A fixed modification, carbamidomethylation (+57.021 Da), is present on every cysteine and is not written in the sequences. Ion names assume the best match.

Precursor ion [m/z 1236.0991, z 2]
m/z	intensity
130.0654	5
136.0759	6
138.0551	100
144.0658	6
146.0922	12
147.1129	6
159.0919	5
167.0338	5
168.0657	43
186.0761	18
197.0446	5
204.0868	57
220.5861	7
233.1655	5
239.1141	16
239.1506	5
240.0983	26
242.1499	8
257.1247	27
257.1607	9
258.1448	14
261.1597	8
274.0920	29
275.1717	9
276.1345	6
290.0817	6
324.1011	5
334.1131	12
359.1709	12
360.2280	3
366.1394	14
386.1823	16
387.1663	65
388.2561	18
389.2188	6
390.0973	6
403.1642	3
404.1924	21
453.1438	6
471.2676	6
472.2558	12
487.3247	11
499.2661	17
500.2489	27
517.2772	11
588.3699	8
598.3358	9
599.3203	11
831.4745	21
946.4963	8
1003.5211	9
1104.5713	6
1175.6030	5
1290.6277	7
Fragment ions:
ion	m/z
y1 +K	147.11
y2 +Q	275.17
y3 +L	388.26
y4 +V	487.32
y5 +T	588.37
y7 +GW	831.47
y8 +N[Deamidated]	946.50
y9 +G	1003.52
y10 +T	1104.57
y11 +A	1175.60
y12 +D	1290.63
b2 +QQ	257.12
b3 +F	404.19
b4 +L	517.28
y2-H2O	257.16
y2-NH3	258.14
b2-H2O	239.11
b2-NH3	240.10
b3-H2O	386.18
b3-NH3	387.17
b4-H2O	499.27
b4-NH3	500.25
b5-H2O	598.34
b5-NH3	599.32
FL-CO internal	233.17
LQ internal	242.15
FL internal	261.16
QF internal	276.13
CE internal	290.08
YC internal	324.10
FLV internal	360.23
QFL internal	389.22
CEI internal	403.16
YCE internal	453.14
imm. Y	136.08
imm. W	159.09
Hits: {"QQFLVYCEIDATGN[Deamidated]GWTVLQK": 0.99}
Formula: C111H167N27O35S
Explained intensity: 56%
Bonds covered: 14 of 20
Protein: Fibrinogen gamma chain (FGG, F6W2Y1)
Residues: 209-229
Organism: Equus caballus
Order not shown by the fragments: V5-I9, G15-W16

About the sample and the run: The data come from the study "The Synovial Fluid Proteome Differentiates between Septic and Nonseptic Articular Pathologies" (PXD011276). The sample was obtained from Equus caballus. Sample details: material: synovial fluid; health: healthy; collection: post mortem, abattoir; extract: ProteoMiner low-abundance protein enrichment, on-bead tryptic digest. Proteolysis was carried out with trypsin. Spectrometer: Q Exactive.